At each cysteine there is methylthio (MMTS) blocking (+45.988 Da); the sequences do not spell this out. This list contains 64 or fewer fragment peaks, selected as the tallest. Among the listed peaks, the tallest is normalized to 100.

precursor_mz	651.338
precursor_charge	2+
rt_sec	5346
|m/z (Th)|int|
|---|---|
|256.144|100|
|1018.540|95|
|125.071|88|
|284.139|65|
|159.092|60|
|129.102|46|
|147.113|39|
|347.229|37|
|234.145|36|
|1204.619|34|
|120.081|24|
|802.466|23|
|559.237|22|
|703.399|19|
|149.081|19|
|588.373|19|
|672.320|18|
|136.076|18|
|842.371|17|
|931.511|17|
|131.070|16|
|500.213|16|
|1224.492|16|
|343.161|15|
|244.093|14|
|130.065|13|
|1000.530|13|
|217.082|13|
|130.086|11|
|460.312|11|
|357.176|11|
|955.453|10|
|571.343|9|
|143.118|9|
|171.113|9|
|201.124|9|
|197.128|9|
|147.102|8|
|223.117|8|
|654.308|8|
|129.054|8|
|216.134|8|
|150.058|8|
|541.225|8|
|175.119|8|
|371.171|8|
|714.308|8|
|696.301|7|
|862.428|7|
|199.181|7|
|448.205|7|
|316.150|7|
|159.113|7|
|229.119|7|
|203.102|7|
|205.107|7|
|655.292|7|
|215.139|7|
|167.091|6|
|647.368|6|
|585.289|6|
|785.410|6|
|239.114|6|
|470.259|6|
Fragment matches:
147.113	y1+
234.145	y2+
347.229	y3+
460.312	y4+
588.373	y5+
703.399	y6+
802.466	y7+
931.511	y8+
1018.540	y9+
1204.619	y10+
284.139	b2+
371.171	b3+
500.213	b4+
714.308	b6+
842.371	b7+
955.453	b8+
129.102	y1-H2O+
130.086	y1-NH3+
216.134	y2-H2O+
571.343	y5-NH3+
1000.530	y9-H2O+
696.301	b6-H2O+
256.144	a2+
201.124	internal-LS
217.082	internal-SE
229.119	internal-EV
244.093	internal-DQ
316.150	internal-SEV
343.161	internal-VDQ
357.176	internal-DQI
470.259	internal-DQIL
159.092	immonium W
Likeliest peptide: PWSEVDQILSK
P(correct): 99%
Calculated monoisotopic mass: 1300.6663 Da
Explained intensity: 66%
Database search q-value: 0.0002
Order not shown by the fragments: none

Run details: Sample: Marchantia polymorpha. The proteins were cleaved with trypsin. The peptide ions were fragmented by HCD; the mass spectrometer was Orbitrap Exploris 480.